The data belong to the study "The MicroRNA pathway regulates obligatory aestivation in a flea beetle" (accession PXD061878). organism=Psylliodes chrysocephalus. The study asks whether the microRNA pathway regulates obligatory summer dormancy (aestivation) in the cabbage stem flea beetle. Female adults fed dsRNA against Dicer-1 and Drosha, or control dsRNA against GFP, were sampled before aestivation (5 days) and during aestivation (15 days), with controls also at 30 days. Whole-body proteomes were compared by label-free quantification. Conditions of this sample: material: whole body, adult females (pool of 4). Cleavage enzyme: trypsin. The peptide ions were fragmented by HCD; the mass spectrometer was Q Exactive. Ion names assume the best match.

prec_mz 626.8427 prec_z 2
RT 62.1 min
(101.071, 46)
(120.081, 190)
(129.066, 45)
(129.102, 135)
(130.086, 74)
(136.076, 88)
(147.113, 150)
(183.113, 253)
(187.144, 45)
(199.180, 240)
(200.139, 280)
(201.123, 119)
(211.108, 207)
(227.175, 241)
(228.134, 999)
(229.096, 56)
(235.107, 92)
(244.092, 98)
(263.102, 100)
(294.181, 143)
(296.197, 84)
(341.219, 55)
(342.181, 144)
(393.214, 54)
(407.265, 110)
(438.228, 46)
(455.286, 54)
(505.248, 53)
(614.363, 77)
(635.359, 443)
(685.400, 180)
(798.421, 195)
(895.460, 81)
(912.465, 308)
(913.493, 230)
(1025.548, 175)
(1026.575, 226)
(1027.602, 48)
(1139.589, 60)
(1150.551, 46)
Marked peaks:
- y1+ +K, 147.113
- y2+ +F, 294.181
- y3+ +L, 407.265
- y5+ +PM, 635.359
- y6+ +Y, 798.421
- y7+ +N, 912.465
- y8+ +I, 1025.548
- y9+ +N, 1139.589
- b2+ +LN, 228.134
- b3+ +I, 341.219
- y1-H2O+, 129.102
- y1-NH3+, 130.086
- b2-NH3+, 211.108
- a2+, 200.139
- int. YPML, 505.248
- immonium F, 120.081
- immonium Y, 136.076
Call: LNINYPMLFK
Confidence: confident
Modifications: none
Elemental formula: C60H93N13O14S
Calculated mass: 1251.6686 Da
Error: +1.8 ppm
Matched intensity: 58%
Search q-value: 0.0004
Protein's organism: Psylliodes chrysocephalus
Precursor neutral mass: 1251.671 Da
Residues the ladder does not order: P6-M7